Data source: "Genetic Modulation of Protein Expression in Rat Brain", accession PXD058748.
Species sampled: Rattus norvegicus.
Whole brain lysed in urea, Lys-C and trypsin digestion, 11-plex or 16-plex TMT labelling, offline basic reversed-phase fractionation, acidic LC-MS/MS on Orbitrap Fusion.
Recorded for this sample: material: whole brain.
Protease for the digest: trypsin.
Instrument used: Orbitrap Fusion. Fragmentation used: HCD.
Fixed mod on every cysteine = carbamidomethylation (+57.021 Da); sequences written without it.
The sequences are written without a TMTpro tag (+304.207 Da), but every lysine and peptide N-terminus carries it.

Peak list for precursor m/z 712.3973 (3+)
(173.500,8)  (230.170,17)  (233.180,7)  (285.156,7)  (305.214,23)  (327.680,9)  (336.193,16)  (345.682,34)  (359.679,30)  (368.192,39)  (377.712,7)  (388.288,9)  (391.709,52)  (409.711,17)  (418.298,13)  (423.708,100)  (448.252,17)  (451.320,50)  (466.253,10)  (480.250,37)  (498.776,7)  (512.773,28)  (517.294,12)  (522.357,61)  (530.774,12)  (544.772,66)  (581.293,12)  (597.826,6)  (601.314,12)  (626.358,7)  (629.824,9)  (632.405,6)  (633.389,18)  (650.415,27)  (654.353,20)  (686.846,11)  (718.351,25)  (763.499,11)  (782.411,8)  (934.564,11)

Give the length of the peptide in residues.
It has 13 residues.

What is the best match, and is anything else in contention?
M(ox)EHQLELGNLQAK 0.99

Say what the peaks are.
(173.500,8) [unknown]  (230.170,17) [unknown]  (233.180,7) [unknown]  (285.156,7) [int(LGN)]  (305.214,23) [tag ion]  (327.680,9) [unknown]  (336.193,16) [unknown]  (345.682,34) [unknown]  (359.679,30) [b3++]  (368.192,39) [unknown]  (377.712,7) [unknown]  (388.288,9) [unknown]  (391.709,52) [unknown]  (409.711,17) [unknown]  (418.298,13) [unknown]  (423.708,100) [b4++]  (448.252,17) [unknown]  (451.320,50) [y1]  (466.253,10) [unknown]  (480.250,37) [b5++]  (498.776,7) [unknown]  (512.773,28) [unknown]  (517.294,12) [b2-CH4SO]  (522.357,61) [y2]  (530.774,12) [unknown]  (544.772,66) [b6++]  (581.293,12) [b2]  (597.826,6) [unknown]  (601.314,12) [b7++]  (626.358,7) [unknown]  (629.824,9) [b8++]  (632.405,6) [y3-H2O]  (633.389,18) [y3-NH3]  (650.415,27) [y3]  (654.353,20) [b3-CH4SO]  (686.846,11) [b9++]  (718.351,25) [b3]  (763.499,11) [y4]  (782.411,8) [b4-CH4SO]  (934.564,11) [y6]

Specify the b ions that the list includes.
b2, b3, b4, b5, b6, b7, b8 and b9.